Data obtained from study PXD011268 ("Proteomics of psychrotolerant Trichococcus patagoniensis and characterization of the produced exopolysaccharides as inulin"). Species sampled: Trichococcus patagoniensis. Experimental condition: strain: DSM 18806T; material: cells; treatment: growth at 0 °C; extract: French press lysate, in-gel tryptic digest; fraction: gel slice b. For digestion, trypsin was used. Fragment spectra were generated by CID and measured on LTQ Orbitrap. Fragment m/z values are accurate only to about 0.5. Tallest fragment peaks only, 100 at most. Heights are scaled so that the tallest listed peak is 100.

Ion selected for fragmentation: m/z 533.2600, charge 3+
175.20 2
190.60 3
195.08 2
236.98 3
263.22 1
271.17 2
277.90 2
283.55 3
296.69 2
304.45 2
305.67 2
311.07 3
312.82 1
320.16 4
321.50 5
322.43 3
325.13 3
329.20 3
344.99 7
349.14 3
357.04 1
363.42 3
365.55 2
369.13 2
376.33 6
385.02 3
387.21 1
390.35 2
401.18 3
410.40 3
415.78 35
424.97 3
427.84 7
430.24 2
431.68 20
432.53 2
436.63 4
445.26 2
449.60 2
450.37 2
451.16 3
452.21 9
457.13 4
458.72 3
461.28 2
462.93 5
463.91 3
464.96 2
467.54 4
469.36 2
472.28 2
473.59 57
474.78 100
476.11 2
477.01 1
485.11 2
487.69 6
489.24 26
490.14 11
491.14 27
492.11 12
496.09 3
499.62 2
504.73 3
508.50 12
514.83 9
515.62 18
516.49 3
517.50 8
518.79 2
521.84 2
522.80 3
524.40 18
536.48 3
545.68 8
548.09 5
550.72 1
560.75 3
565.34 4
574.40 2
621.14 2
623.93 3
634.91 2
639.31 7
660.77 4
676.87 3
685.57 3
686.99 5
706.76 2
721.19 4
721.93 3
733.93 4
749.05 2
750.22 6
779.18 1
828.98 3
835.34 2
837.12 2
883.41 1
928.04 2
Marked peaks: 474.78 y8++ or b8++
Sequence: RFDETNGETILM(+15.99)R, 0.75
Precursor neutral mass: 1596.758 Da